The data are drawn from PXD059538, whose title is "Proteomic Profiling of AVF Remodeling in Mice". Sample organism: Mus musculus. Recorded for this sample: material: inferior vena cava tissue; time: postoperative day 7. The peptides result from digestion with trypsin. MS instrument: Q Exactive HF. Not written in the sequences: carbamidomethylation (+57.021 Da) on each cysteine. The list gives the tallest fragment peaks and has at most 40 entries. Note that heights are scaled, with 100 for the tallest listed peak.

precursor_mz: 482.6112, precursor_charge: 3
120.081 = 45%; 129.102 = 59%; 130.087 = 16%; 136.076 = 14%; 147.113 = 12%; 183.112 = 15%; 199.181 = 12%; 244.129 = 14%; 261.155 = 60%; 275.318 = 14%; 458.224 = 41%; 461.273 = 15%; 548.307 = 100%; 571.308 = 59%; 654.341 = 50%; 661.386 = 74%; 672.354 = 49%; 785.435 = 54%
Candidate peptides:
1) KN(+0.98)DVLTLLSSINK	high, 90%
Modifications: deamidation on N2
Formula: C63H112N16O22
Theoretical neutral mass: 1444.8137 Da
Matched intensity: 86%
Bond coverage: 9 of 12
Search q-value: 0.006
From protein: Spectrin alpha chain, erythrocytic 1 (Spta1, P08032)
Residues: 998-1010
Organism: Mus musculus
Measured neutral mass: 1444.812 Da
Order not fixed by the main ion series: K1-N2, D3-V4, S10-I11
Assigned peaks: 129.102 is y_1-H2O, 130.087 is y_1-NH3, 147.113 is y_1, 244.129 is b_2, 261.155 is y_2, 458.224 is b_4, 461.273 is y_4, 548.307 is y_5, 571.308 is b_5, 654.341 is b_6-H2O, 661.386 is y_6, 672.354 is b_6, 785.435 is b_7